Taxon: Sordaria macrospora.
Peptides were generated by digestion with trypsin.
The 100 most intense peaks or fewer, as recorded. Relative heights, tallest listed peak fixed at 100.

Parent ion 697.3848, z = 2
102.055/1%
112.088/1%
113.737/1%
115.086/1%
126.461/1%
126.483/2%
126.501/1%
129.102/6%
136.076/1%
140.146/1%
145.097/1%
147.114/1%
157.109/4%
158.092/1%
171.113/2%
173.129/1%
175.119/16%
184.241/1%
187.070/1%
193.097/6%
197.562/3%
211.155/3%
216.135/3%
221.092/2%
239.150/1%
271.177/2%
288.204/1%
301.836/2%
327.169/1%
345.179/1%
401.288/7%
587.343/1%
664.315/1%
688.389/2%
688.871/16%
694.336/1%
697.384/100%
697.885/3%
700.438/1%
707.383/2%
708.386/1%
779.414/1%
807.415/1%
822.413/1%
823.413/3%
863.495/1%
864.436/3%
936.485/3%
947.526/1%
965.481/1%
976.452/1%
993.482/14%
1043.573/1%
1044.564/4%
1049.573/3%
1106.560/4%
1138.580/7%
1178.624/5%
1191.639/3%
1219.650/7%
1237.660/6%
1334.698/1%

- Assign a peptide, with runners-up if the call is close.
  RVSGMYLGEILR
Certainty: very high
Other possibilities: none

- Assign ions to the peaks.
  y1 = 175.12, y2 = 288.20, y3 = 401.29, y5 = 587.34, y6 = 700.44, y7 = 863.50, y10 = 1138.58, y11 = 1237.66, b6 = 694.34, b7 = 807.42, b8 = 864.44, b9 = 993.48, b10 = 1106.56, b11 = 1219.65, y1-H2O = 157.11, y1-NH3 = 158.09, y2-NH3 = 271.18, b2-NH3 = 239.15, b9-NH3 = 976.45, a9 = 965.48, p-H2O^2+ = 688.39, p-NH3^2+ = 688.87, p^2+ = 697.38, internal LG = 171.11, internal GE = 187.07, immonium E = 102.06, immonium R-NH3 = 112.09, immonium Y = 136.08, p^2+ isotope = 697.89

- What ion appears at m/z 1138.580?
  Identity of m/z 1138.580: y10 - the last 10 residues (SGMYLGEILR), charge 1+.

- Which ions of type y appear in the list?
  y1, y2, y3, y5, y6, y7, y10 and y11.